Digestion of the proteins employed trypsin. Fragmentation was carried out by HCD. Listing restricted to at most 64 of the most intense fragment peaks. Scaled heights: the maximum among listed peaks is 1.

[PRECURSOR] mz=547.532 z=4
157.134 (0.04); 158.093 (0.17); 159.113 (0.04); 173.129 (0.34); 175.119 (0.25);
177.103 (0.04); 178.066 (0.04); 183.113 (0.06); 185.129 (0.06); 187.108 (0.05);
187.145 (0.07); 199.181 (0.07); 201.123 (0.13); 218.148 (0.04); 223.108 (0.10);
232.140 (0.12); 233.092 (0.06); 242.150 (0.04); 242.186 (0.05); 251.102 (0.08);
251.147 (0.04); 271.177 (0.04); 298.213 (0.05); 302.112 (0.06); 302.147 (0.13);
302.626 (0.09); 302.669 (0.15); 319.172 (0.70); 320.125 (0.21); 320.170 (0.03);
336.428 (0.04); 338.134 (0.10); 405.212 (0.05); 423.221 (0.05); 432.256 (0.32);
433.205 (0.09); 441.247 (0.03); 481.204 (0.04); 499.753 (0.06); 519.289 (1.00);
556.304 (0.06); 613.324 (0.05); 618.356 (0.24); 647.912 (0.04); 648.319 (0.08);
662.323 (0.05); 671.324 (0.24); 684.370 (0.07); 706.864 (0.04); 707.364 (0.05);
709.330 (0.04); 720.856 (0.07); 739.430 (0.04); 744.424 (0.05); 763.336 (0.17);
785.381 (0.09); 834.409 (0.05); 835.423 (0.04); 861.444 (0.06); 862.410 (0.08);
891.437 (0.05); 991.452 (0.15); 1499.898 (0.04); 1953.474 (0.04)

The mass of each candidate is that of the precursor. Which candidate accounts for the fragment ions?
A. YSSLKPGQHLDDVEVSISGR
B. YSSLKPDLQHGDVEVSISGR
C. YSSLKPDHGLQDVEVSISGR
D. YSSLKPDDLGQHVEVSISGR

Candidate A, YSSLKPGQHLDDVEVSISGR. b and y ion matches: 14 for A, 11 for B, 11 for C and 12 for D.

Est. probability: 0.99
Peak annotations: 175.119 [y1] | 232.140 [y2] | 319.172 [y3] | 432.256 [y4] | 519.289 [y5] | 618.356 [y6] | 251.102 [b2] | 338.134 [b3] | 861.444 [b8] | 499.753 [b9(2+)] | 556.304 [b10(2+)] | 671.324 [b12(2+)] | 720.856 [b13(2+)] | 785.381 [b14(2+)] | 158.093 [y1-17] | 302.147 [y3-17] | 233.092 [b2-18] | 320.125 [b3-18] | 433.205 [b4-18] | 662.323 [b12-18(2+)] | 223.108 [a2] | 159.113 [VS-28 internal] | 173.129 [SL-28 internal] | 183.113 [SL-18 internal] | 187.108 [VS internal] | 201.123 [SL internal] | 242.186 [LK internal] | 481.204 [HLDD internal]